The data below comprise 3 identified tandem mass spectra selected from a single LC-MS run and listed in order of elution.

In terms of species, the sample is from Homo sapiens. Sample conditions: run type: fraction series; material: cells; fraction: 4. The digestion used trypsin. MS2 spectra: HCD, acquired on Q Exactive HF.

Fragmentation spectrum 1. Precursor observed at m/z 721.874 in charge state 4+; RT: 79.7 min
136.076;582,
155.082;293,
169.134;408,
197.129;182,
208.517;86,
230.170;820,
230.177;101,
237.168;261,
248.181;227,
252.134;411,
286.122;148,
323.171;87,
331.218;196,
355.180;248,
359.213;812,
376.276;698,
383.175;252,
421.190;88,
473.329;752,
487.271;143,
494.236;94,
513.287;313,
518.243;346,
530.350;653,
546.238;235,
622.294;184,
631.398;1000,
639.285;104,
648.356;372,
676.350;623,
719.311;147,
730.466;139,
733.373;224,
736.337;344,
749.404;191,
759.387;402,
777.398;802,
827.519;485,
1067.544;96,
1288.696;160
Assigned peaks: imm Y (136.08), PG internal (155.08), PV-CO internal (169.13), PV internal (197.13), intact tag (230.17), y2++ (237.17), PPG internal (252.13), PGM internal (286.12), PPGA internal (323.17), a1 (331.22), b1 (359.21), y1 (376.28), PPGM internal (383.18), y2 (473.33), PPGAGN internal (494.24), b3 (513.29), y3 (530.35), PPGMY internal (546.24), y4 (631.40), a4 (648.36), b4 (676.35), y5 (730.47), a5 (749.40), b5-H2O (759.39), b5 (777.40), y6 (827.52)
Leading candidate: (tmt)-EPGYTPPGAGNQNPPGMYPVTGPK(tmt)
Confidence in the match: very likely
Chemical formula: C124[13C]8H200N30[15N]2O38S; Species: Homo sapiens; Order not shown by the fragments: P2-G3, P6-Y18

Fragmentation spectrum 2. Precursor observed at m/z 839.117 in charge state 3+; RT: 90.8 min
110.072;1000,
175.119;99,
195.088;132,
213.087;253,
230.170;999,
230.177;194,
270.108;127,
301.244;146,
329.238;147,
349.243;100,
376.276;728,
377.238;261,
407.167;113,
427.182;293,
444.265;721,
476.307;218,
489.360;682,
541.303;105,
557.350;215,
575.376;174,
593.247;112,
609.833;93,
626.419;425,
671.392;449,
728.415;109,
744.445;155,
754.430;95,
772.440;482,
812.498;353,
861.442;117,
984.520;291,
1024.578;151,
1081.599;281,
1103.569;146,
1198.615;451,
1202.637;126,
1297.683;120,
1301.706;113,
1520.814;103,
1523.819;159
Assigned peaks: imm H (110.07), HG internal (195.09), PD internal (213.09), intact tag (230.17), GPD internal (270.11), a1 (301.24), b1 (329.24), y1 (376.28), HGPD internal (407.17), PDVD internal (427.18), b2 (444.27), y2 (489.36), y7++ (541.30), b3 (557.35), y8++ (609.83), y3 (626.42), b4 (671.39), a5 (744.45), b5-H2O (754.43), b5 (772.44), y4 (812.50), b7 (984.52), y6 (1024.58), y7 (1081.60), b9 (1198.62), b10 (1297.68)
Leading candidate: (tmt)-VDINTPDVDVHGPDWHLK(tmt)
Confidence in the match: near certain
Chemical formula: C108[13C]8H177N27[15N]2O33; Species: Homo sapiens; Order not shown by the fragments: P6-D7, V8-D9, P13-D14

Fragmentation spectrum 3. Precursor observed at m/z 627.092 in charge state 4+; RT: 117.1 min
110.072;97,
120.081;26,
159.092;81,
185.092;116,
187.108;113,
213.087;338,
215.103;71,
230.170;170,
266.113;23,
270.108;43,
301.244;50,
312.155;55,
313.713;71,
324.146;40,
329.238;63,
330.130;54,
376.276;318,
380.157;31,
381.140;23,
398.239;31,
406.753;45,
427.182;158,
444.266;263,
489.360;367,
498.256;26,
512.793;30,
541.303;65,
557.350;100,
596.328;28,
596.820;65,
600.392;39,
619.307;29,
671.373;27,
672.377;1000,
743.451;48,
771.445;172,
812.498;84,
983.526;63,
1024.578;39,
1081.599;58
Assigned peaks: imm H (110.07), imm W (159.09), PD-CO internal (185.09), DV-CO internal (187.11), PD internal (213.09), DV internal (215.10), intact tag (230.17), GPD internal (270.11), a1 (301.24), DVP internal (312.16), y3++ (313.71), WH internal (324.15), b1 (329.24), DVD internal (330.13), y1 (376.28), y4-NH3++ (398.24), y4++ (406.75), DVPD internal (427.18), b2 (444.27), y2 (489.36), y6++ (512.79), y7++ (541.30), b3 (557.35), y8-H2O++ (596.33), y8-NH3++ (596.82), b4 (672.38), a5 (743.45), b5 (771.45), y4 (812.50), b7 (983.53), y6 (1024.58), y7 (1081.60)
Leading candidate: (tmt)-VDIDVPDVDVQGPDWHLK(tmt)
Confidence in the match: near certain
Chemical formula: C108[13C]8H179N25[15N]2O34; Species: Homo sapiens; Order not shown by the fragments: P6-D7, V8-Q11, P13-D14